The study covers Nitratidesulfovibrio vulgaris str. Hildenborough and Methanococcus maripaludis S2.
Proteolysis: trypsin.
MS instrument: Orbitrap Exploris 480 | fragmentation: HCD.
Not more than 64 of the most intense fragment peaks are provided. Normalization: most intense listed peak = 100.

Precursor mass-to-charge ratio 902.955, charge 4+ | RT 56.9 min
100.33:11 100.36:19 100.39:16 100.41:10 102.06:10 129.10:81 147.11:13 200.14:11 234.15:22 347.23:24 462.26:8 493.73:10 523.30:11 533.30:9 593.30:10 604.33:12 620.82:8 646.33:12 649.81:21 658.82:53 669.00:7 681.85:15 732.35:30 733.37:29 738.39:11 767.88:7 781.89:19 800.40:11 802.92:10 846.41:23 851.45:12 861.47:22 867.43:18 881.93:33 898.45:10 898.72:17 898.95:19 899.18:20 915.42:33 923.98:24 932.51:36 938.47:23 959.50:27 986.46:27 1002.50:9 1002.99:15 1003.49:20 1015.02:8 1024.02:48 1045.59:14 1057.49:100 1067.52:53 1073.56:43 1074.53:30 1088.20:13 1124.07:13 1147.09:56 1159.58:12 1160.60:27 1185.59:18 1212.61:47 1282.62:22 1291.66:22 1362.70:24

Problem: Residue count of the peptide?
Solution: A total of 34 residues.

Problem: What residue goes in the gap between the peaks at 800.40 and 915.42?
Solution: The gap is 115.02, which matches aspartate (D), residue mass 115.03.

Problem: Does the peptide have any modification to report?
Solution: None to report.

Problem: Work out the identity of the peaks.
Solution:
y1	147.11
y2	234.15
y3	347.23
y4	462.26
y5	533.30
y6	604.33
y7	733.37
y8	861.47
y9	932.51
y10	1045.59
y10^2	523.30
y12	1291.66
y12^2	646.33
y13	1362.70
y13^2	681.85
y14^2	738.39
y15^2	802.92
y16^2	867.43
y17^2	923.98
y18^2	959.50
y19^2	1024.02
y20^2	1073.56
y21^2	1147.09
y22^2	1212.61
y23^3	851.45
b8	800.40
b9	915.42
b10	986.46
b10^2	493.73
b11	1057.49
b12	1185.59
b12^2	593.30
b13^2	658.82
b14^2	732.35
b15^2	781.89
b16^2	846.41
b17^2	881.93
b18^2	938.47
b19^2	1002.99
b19^3	669.00
b20^2	1067.52
b21^2	1124.07
b22^2	1159.58
b24^2	1282.62
b28^3	1002.50
b31^3	1088.20
y1-H2O	129.10
y19-H2O^2	1015.02
b13-H2O^2	649.81
parent-H2O^4	898.45
int. AK	200.14
imm. E	102.06
b19^2 13C	1003.49

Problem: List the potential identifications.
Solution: AGAERVSEDAAKMFVEALEEIAMDIAKEAADLSK
Estimated probability: 99%

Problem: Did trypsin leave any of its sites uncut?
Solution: 3, C-terminal to R5, K12 and K27.

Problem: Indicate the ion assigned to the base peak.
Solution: The annotation at m/z 1057.49 is b11, which stands for the first 11 residues (AGAERVSEDAA), charge 1+.

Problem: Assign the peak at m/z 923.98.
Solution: At m/z 923.98 the ion is y17^2, which denotes the last 17 residues (LEEIAMDIAKEAADLSK), charge 2+.